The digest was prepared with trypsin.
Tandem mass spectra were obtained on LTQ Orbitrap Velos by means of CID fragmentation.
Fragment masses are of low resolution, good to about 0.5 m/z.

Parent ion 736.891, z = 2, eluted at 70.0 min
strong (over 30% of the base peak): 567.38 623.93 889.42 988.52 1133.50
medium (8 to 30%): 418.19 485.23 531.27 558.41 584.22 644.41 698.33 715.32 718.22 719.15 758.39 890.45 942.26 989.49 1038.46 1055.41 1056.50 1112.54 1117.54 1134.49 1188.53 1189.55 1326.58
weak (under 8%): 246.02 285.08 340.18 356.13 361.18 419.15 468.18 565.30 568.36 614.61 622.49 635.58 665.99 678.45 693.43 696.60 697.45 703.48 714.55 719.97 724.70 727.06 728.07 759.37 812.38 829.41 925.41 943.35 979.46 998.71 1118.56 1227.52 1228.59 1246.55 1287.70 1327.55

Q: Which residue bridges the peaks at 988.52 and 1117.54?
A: With a residue mass of 129.04, glutamate (E) matches the gap of 129.02.

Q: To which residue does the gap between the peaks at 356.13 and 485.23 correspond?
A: Measured gap 129.10 versus residue mass 129.04: a match to glutamate (E).

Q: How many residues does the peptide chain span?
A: It contains 14 residues.

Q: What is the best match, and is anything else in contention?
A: ANVAEVMNIIGDVK
Estimated confidence: 99%
Not ruled out: -

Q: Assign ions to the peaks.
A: y2 = 246.02 | b3 = 285.08 | b4 = 356.13 | y3 = 361.18 | y4 = 418.19 | y4 13C = 419.15 | b5-NH3 = 468.18 | b5 = 485.23 | y5 = 531.27 | b6 = 584.22 | y6 or y12++ = 644.41 | b7-NH3 = 698.33 | b7 = 715.32 | y7 = 758.39 | y7 13C = 759.37 | b8-NH3 = 812.38 | b8 = 829.41 | y8 = 889.42 | y8 13C = 890.45 | b9-NH3 = 925.41 | y9 = 988.52 | y9 13C = 989.49 | b10-NH3 = 1038.46 | b10 = 1055.41 | b10 13C = 1056.50 | b11 = 1112.54 | y10 = 1117.54 | y10 13C = 1118.56 | y11 = 1188.53 | y11 13C = 1189.55 | b12 = 1227.52 | b12 13C = 1228.59 | y12 = 1287.70 | b13 = 1326.58 | b13 13C = 1327.55

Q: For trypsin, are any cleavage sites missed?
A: Zero.